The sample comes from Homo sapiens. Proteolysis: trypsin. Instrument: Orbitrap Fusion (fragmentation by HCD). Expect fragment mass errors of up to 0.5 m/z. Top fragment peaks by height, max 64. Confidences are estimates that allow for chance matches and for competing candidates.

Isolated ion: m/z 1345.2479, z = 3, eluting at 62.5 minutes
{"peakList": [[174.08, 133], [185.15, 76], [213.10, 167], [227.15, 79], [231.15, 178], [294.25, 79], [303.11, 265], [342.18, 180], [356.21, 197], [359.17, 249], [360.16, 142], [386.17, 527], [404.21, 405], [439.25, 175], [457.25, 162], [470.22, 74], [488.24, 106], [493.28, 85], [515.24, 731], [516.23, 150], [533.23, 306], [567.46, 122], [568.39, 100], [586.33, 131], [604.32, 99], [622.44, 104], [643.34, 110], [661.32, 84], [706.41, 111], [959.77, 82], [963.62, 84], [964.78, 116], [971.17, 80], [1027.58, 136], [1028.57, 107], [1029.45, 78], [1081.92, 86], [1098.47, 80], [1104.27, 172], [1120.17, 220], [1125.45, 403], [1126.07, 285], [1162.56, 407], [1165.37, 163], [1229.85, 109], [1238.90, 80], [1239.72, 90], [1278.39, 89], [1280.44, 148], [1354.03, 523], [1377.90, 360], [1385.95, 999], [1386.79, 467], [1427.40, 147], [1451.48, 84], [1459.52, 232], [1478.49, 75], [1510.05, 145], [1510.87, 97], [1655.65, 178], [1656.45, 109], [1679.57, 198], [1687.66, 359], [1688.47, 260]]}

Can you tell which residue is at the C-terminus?
K = lysine.

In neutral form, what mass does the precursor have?
Subtract 1.00728 from the m/z and multiply the result by 3: 4032.722 Da.

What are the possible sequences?
- [+42.0106]-METEQPEETFPNTETNGEFGKRPAEDM[+15.9949]EEEQAFK 99%

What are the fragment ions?
174.08 = b1, 294.25 = y2, 303.11 = b2, 386.17 = b3-H2O, 404.21 = b3, 493.28 = y4, 515.24 = b4-H2O, 516.23 = b4-H2O iso1, 533.23 = b4, 604.32 = y5-H2O, 622.44 = y5, 643.34 = b5-H2O, 661.32 = b5, 964.78 = y16++ or b25+++, 1027.58 = y8, 1028.57 = y8 iso1, 1125.45 = y29+++, 1165.37 = y20++, 1229.85 = y21++, 1280.44 = y22++, 1385.95 = y24++, 1459.52 = y25++, 1510.05 = y26++, 1687.66 = y29++ or b14-H2O